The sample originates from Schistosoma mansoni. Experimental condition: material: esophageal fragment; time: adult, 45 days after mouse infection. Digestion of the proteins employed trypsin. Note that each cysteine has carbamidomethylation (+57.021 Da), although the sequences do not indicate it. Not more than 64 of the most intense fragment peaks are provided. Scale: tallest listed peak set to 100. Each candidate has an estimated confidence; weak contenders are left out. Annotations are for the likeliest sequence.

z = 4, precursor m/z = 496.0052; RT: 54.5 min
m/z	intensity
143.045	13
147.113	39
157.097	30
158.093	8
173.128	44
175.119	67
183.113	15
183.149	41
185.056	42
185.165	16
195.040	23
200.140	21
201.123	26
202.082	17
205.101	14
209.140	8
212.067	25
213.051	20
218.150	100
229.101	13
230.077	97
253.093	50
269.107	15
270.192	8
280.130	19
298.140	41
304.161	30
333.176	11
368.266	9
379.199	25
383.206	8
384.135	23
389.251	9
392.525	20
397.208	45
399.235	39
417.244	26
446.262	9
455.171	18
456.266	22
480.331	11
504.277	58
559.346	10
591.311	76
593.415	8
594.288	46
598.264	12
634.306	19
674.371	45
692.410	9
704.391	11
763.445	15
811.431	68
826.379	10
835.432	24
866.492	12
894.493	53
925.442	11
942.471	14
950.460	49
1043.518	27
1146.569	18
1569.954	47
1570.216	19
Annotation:
* 175.12 = y1 +R
* 304.16 = y2 +E
* 417.24 = y3 +L
* 504.28 = y4 +S
* 591.31 = y5 +S
* 704.39 = y6 +L
* 835.43 = y7 +M
* 950.46 = y8 +D
* 270.19 = b2 +LR
* 399.24 = b3 +E
* 692.41 = b6 +PPV
* 763.45 = b7 +A
* 894.49 = b8 +M
* 1146.57 = b10 +HD
* 158.09 = y1-NH3
* 866.49 = a8
* 383.21 = internal REP
* 384.14 = internal MHD
* 455.17 = internal AMHD
Best match: LREPPVAMHDMLSSLER, probability 99%
Precursor mass error: -0.2 ppm | Explained intensity: 31% | Bond coverage: 13 of 16 | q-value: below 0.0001 | Protein match: vesicle-fusing ATPase (G4VPD0) | Position in protein: 392-408